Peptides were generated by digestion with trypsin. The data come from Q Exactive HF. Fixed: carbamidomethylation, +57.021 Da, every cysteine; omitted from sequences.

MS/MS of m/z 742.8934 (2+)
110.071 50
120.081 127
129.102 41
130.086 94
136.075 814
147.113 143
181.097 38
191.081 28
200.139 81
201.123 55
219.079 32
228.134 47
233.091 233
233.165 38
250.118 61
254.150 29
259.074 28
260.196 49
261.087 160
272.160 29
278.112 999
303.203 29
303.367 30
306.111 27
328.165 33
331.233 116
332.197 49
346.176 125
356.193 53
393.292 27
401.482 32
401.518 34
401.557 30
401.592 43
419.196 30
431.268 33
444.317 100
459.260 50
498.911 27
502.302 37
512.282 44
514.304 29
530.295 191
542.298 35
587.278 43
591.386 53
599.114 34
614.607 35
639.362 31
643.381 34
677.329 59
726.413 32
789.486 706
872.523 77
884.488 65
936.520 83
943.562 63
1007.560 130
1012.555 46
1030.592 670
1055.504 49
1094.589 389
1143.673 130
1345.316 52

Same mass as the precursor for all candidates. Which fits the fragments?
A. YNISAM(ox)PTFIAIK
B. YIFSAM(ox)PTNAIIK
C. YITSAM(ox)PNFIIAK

YNISAM(ox)PTFIAIK, listed as A. Matching b and y ions: 10 for A, 3 for B and 4 for C.

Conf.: 99%
Assigned peaks:
- 278.11: b2
- 136.08: immonium Y
- 789.49: y7
- 1030.59: y10-CH4SO
- 1094.59: y10
- 530.30: internal PTFIA
- 261.09: b2-NH3
- 147.11: y1
- 1007.56: y9
- 1143.67: y11-CH4SO
- 120.08: immonium F
- 346.18: internal PTF
- 331.23: y3
- 444.32: y4
- 130.09: y1-NH3
- 936.52: y8
- 200.14: internal NI-CO
- 872.52: y8-CH4SO
- 943.56: y9-CH4SO
- 250.12: a2
- 201.12: internal IS
- 591.39: y5
- 459.26: internal PTFI
- 260.20: y2
- 332.20: internal FIA
- 228.13: internal NI
- 129.10: y1-H2O
- 643.38: internal PTFIAI
- 328.17: internal PTF-H2O
- 219.08: internal AM(ox)
- 419.20: internal ISAM(ox)
- 272.16: internal ISA
- 254.15: internal ISA-H2O
- 306.11: internal SAM(ox)